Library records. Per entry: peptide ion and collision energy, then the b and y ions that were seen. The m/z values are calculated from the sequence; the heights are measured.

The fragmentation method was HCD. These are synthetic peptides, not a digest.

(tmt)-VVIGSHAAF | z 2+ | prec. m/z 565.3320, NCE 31
peak 166.09 4 "y1"
peak 237.12 2 "y2"
peak 329.24 3 "b1"
peak 411.76 100 "b6 2+"
peak 428.31 4 "b2"
peak 445.22 3 "y4"
peak 447.27 78 "b7 2+"
peak 482.79 41 "b8 2+"
peak 541.39 4 "b3"
peak 598.41 10 "b4"
peak 685.44 62 "b5"
peak 822.50 5 "b6"

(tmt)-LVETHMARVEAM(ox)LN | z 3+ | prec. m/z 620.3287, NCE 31
peak 133.06 42 "y1"
peak 246.14 20 "y2"
peak 343.25 3 "b1"
peak 393.18 2 "y3"
peak 405.24 15 "b5 2+"
peak 442.32 4 "b2"
peak 470.76 3 "b6 2+"
peak 571.37 21 "b3"
peak 584.33 7 "b8 2+"
peak 594.29 3 "y10 2+"
peak 633.86 2 "b9 2+"
peak 672.41 14 "b4"
peak 698.38 27 "b10 2+"
peak 733.90 50 "b11 2+"
peak 807.42 100 "b12 2+"
peak 863.96 18 "b13 2+"
peak 919.47 3 "y8"
peak 1050.51 4 "y9"

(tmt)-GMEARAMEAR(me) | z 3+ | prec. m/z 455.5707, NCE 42
peak 189.13 92 "y1"
peak 260.17 100 "y2"
peak 287.19 26 "b1"
peak 374.20 2 "y6 2+"
peak 387.71 13 "b5 2+"
peak 389.21 30 "y3"
peak 409.72 54 "y7 2+"
peak 418.23 50 "b2"
peak 423.23 8 "b6 2+"
peak 474.24 5 "y8 2+"
peak 488.75 8 "b7 2+"
peak 520.25 32 "y4"
peak 547.27 73 "b3"
peak 553.27 16 "b8 2+"
peak 588.79 3 "b9 2+"
peak 591.29 58 "y5"
peak 618.31 15 "b4"

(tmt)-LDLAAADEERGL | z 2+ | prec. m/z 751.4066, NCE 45
peak 132.10 7 "y1"
peak 189.12 10 "y2"
peak 343.25 23 "b1"
peak 345.22 22 "y3"
peak 458.28 100 "b2"
peak 474.27 24 "y4"
peak 571.37 32 "b3"
peak 603.31 25 "y5"
peak 642.40 38 "b4"
peak 713.44 20 "b5"
peak 718.34 2 "y6"
peak 784.48 4 "b6"
peak 860.41 3 "y8"
peak 899.50 8 "b7"
peak 931.45 7 "y9"
peak 1028.55 2 "b8"
peak 1044.53 5 "y10"

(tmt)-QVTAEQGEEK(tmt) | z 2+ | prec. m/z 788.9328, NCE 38
peak 358.23 100 "b1"
peak 376.28 64 "y1"
peak 457.30 52 "b2"
peak 505.32 29 "y2"
peak 558.34 34 "b3"
peak 629.38 24 "b4"
peak 691.38 28 "y4"
peak 758.42 27 "b5"
peak 819.44 20 "y5"
peak 886.48 22 "b6"
peak 948.48 16 "y6"
peak 1019.52 21 "y7"
peak 1072.55 15 "b8"
peak 1120.57 37 "y8"
peak 1219.64 27 "y9"

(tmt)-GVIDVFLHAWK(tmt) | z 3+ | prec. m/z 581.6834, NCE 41
peak 287.19 4 "b1"
peak 376.28 34 "y1"
peak 385.73 9 "y4 2+"
peak 386.26 13 "b2"
peak 499.34 9 "b3"
peak 555.83 1 "b8 2+"
peak 562.36 55 "y2"
peak 614.37 100 "b4"
peak 633.39 53 "y3"
peak 713.44 56 "b5"
peak 770.45 13 "y4"
peak 860.51 42 "b6"
peak 883.54 3 "y5"
peak 973.59 14 "b7"

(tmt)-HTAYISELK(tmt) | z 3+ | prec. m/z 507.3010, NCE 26
peak 234.64 2 "b2 2+"
peak 245.18 4 "y2 2+"
peak 270.16 18 "b3 2+"
peak 351.69 59 "b4 2+"
peak 353.22 5 "y4 2+"
peak 367.23 4 "b1"
peak 376.28 76 "y1"
peak 408.23 19 "b5 2+"
peak 409.76 2 "y5 2+"
peak 451.75 19 "b6 2+"
peak 468.28 5 "b2"
peak 489.36 77 "y2"
peak 491.29 1 "y6 2+"
peak 516.27 13 "b7 2+"
peak 539.31 47 "b3"
peak 572.81 2 "b8 2+"
peak 618.40 35 "y3"
peak 702.38 87 "b4"
peak 705.43 100 "y4"
peak 815.46 25 "b5"
peak 818.52 10 "y5"
peak 902.49 4 "b6"
peak 981.58 3 "y6"
peak 1031.54 6 "b7"

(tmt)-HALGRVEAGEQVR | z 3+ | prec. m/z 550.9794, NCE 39
peak 175.12 100 "y1"
peak 184.12 2 "b1 2+"
peak 219.64 2 "b2 2+"
peak 274.19 5 "y2"
peak 276.18 2 "b3 2+"
peak 304.69 2 "b4 2+"
peak 367.23 25 "b1"
peak 382.74 10 "b5 2+"
peak 402.25 16 "y3"
peak 438.27 23 "b2"
peak 496.80 8 "b7 2+"
peak 531.29 3 "y4"
peak 532.31 4 "b8 2+"
peak 550.79 19 "y10 2+"
peak 560.82 11 "b9 2+"
peak 588.31 17 "y5"
peak 607.34 7 "y11 2+"
peak 608.37 7 "b4"
peak 625.35 23 "b10 2+"
peak 642.85 14 "y12 2+"
peak 659.35 31 "y6"
peak 689.38 11 "b11 2+"
peak 788.39 25 "y7"
peak 887.46 20 "y8"
peak 1100.58 8 "y10"
peak 1249.69 3 "b10"

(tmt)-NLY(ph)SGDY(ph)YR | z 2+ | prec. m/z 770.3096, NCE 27
peak 175.12 63 "y1"
peak 338.18 22 "y2"
peak 344.21 50 "b1"
peak 457.30 30 "b2"
peak 581.21 100 "y3"
peak 696.24 7 "y4"
peak 700.33 32 "b3"
peak 753.26 26 "y5"
peak 787.36 14 "b4"
peak 840.29 27 "y6"
peak 844.38 7 "b5"
peak 959.41 76 "b6"
peak 1083.32 19 "y7"
peak 1196.41 17 "y8"
peak 1202.44 24 "b7"
peak 1365.50 25 "b8"

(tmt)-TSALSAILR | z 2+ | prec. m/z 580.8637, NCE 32
peak 175.12 83 "y1"
peak 288.20 5 "y2"
peak 331.22 24 "b1"
peak 401.29 5 "y3"
peak 418.25 9 "b2"
peak 472.32 5 "y4"
peak 489.29 15 "b3"
peak 559.36 30 "y5"
peak 602.37 23 "b4"
peak 672.44 15 "y6"
peak 689.40 25 "b5"
peak 743.48 17 "y7"
peak 760.44 100 "b6"
peak 830.51 54 "y8"
peak 873.52 99 "b7"
peak 986.61 59 "b8"

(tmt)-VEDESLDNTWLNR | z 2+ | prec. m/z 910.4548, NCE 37
peak 175.12 42 "y1"
peak 289.16 11 "y2"
peak 329.24 36 "b1"
peak 402.25 11 "y3"
peak 458.28 26 "b2"
peak 573.31 68 "b3"
peak 588.33 13 "y4"
peak 689.37 9 "y5"
peak 702.35 25 "b4"
peak 789.38 28 "b5"
peak 803.42 100 "y6"
peak 902.47 23 "b6"
peak 918.44 10 "y7"
peak 1017.49 54 "b7"
peak 1031.53 6 "y8"
peak 1118.56 18 "y9"
peak 1131.54 19 "b8"
peak 1232.58 19 "b9"
peak 1247.60 34 "y10"
peak 1362.63 13 "y11"
peak 1418.66 4 "b10"
peak 1491.67 18 "y12"
peak 1531.75 2 "b11"

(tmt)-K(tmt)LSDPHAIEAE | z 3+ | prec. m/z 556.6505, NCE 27
peak 148.06 3 "y1"
peak 219.10 3 "y2"
peak 348.14 2 "y3"
peak 451.79 100 "b4 2+"
peak 461.22 1 "y4"
peak 500.32 5 "b5 2+"
peak 568.85 12 "b6 2+"
peak 604.36 14 "b7 2+"
peak 660.91 5 "b8 2+"
peak 725.43 4 "b9 2+"
peak 766.37 10 "y7"
peak 902.57 3 "b4"

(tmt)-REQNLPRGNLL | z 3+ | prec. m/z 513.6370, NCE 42
peak 132.10 61 "y1"
peak 193.64 26 "b1 2+"
peak 245.19 14 "y2"
peak 258.16 19 "b2 2+"
peak 322.19 18 "b3 2+"
peak 379.21 89 "b4 2+"
peak 386.27 14 "b1"
peak 435.75 82 "b5 2+"
peak 484.28 26 "b6 2+"
peak 572.35 7 "y5"
peak 577.32 19 "y10 2+"
peak 590.84 14 "b8 2+"
peak 647.86 30 "b9 2+"
peak 669.40 100 "y6"
peak 757.42 19 "b4"
peak 782.49 18 "y7"
peak 870.50 35 "b5"
peak 896.53 11 "y8"
peak 1024.59 11 "y9"
peak 1153.63 12 "y10"